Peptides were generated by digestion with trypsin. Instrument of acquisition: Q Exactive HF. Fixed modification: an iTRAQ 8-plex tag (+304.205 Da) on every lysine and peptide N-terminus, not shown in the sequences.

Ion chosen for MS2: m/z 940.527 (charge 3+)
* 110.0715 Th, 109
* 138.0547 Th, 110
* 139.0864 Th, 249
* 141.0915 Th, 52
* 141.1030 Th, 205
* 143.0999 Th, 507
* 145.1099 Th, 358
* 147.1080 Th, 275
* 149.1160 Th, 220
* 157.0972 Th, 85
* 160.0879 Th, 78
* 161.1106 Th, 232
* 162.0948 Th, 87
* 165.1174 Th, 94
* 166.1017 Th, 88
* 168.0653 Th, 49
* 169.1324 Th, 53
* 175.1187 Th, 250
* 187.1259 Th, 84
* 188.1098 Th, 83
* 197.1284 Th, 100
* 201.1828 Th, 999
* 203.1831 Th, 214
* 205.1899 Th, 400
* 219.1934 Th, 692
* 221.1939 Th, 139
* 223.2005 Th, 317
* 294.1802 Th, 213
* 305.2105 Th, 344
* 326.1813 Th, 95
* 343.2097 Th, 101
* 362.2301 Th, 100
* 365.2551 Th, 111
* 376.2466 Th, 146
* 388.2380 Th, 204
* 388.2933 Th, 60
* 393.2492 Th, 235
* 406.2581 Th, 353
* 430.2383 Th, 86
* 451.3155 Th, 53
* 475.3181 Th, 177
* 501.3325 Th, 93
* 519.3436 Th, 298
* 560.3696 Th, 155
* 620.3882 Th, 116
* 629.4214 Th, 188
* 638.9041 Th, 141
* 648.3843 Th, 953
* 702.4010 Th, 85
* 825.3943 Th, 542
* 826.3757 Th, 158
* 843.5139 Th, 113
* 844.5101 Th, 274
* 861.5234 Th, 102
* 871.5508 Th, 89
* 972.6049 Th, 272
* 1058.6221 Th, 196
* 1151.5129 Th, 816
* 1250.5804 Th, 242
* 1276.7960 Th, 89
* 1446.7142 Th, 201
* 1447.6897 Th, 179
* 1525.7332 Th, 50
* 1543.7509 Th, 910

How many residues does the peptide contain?
The peptide has 20 residues.

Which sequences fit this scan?
#1 TLEPVKPPVVPNDYMTSPAR: 99%

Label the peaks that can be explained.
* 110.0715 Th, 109 none
* 138.0547 Th, 110 none
* 139.0864 Th, 249 none
* 141.0915 Th, 52 none
* 141.1030 Th, 205 none
* 143.0999 Th, 507 none
* 145.1099 Th, 358 none
* 147.1080 Th, 275 none
* 149.1160 Th, 220 none
* 157.0972 Th, 85 none
* 160.0879 Th, 78 none
* 161.1106 Th, 232 none
* 162.0948 Th, 87 none
* 165.1174 Th, 94 none
* 166.1017 Th, 88 none
* 168.0653 Th, 49 none
* 169.1324 Th, 53 none
* 175.1187 Th, 250 y1
* 187.1259 Th, 84 none
* 188.1098 Th, 83 none
* 197.1284 Th, 100 none
* 201.1828 Th, 999 none
* 203.1831 Th, 214 none
* 205.1899 Th, 400 none
* 219.1934 Th, 692 none
* 221.1939 Th, 139 none
* 223.2005 Th, 317 none
* 294.1802 Th, 213 PPV internal
* 305.2105 Th, 344 intact tag
* 326.1813 Th, 95 y3-NH3
* 343.2097 Th, 101 y3
* 362.2301 Th, 100 none
* 365.2551 Th, 111 none
* 376.2466 Th, 146 none
* 388.2380 Th, 204 none
* 388.2933 Th, 60 none
* 393.2492 Th, 235 PPVV internal
* 406.2581 Th, 353 b1
* 430.2383 Th, 86 y4
* 451.3155 Th, 53 none
* 475.3181 Th, 177 none
* 501.3325 Th, 93 b2-H2O
* 519.3436 Th, 298 b2
* 560.3696 Th, 155 none
* 620.3882 Th, 116 a3
* 629.4214 Th, 188 none
* 638.9041 Th, 141 b6++
* 648.3843 Th, 953 b3
* 702.4010 Th, 85 none
* 825.3943 Th, 542 y7
* 826.3757 Th, 158 none
* 843.5139 Th, 113 none
* 844.5101 Th, 274 b5
* 861.5234 Th, 102 none
* 871.5508 Th, 89 none
* 972.6049 Th, 272 none
* 1058.6221 Th, 196 none
* 1151.5129 Th, 816 y10
* 1250.5804 Th, 242 y11
* 1276.7960 Th, 89 b6
* 1446.7142 Th, 201 y13
* 1447.6897 Th, 179 none
* 1525.7332 Th, 50 y14-H2O
* 1543.7509 Th, 910 y14

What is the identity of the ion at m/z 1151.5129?
m/z: 1151.5129 | Ion: y10 | Description: the last 10 residues (PNDYMTSPAR), charge 1+